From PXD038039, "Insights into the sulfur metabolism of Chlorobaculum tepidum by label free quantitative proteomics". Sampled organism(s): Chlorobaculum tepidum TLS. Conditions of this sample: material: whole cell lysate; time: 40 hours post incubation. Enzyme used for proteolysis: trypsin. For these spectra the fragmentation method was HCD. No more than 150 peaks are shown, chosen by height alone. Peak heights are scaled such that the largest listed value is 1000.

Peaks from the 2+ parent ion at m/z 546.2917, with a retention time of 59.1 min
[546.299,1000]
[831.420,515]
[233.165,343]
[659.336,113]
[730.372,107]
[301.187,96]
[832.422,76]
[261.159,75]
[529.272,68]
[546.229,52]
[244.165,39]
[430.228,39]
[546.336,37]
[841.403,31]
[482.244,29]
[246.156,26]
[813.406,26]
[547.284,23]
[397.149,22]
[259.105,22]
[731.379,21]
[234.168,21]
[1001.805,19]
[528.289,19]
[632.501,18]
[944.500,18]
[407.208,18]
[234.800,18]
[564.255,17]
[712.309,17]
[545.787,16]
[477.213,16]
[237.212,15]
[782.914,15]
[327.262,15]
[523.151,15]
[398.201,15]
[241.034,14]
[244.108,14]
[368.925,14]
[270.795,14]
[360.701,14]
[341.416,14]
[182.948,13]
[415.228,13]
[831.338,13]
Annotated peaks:
y2+ +PK	244.165
y3+ +G	301.187
y4+ +E	430.228
y6+ +TQ	659.336
y7+ +A	730.372
y8+ +T	831.420
y9+ +I	944.500
b2+ +FI	261.159
y8-H2O+	813.406
y8-H2O++	407.208
a2+	233.165
a2+ iso1	234.168
y7+ iso1	731.379
y8+ iso1	832.422
Best hit: FITATQEGPK (0.99)
Mods: none
Molecular formula: C49H78N12O16
Explained intensity: 48%
Cleavages seen: 7 of 9